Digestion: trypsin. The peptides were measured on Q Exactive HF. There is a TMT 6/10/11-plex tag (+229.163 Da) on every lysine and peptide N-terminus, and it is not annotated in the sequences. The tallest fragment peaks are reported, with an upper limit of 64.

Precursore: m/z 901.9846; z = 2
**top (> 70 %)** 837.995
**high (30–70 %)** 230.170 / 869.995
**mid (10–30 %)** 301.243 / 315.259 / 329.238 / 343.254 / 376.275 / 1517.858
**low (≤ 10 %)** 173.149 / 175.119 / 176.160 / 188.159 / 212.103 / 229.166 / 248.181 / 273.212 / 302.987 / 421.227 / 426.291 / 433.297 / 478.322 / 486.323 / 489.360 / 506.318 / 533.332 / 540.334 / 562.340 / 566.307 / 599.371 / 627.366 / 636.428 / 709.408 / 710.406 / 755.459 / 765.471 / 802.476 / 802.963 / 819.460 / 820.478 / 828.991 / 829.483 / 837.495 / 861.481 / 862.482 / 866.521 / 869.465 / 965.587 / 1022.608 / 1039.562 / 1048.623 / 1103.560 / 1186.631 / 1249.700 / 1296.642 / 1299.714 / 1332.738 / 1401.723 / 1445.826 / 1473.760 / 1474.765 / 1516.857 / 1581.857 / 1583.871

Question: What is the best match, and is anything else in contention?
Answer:
#1 LM[Oxidation]NSM[Oxidation]VTEFLK, probability 0.99

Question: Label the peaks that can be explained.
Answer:
whole tag: 230.170
a1: 315.259
b1: 343.254
y1: 376.275
b2-CH4SO: 426.291
y2: 489.360
b3-CH4SO: 540.334
b4-CH4SO: 627.366
y3: 636.428
y4: 765.471
y5: 866.521
precursor-CH4SO++: 869.995
y6: 965.587
y7-CH4SO: 1048.623
b8-CH4SO: 1103.560
y9-CH4SO: 1249.700

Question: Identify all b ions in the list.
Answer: b1.

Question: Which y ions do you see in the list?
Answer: y1, y2, y3, y4, y5 and y6.

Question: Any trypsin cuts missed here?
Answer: No.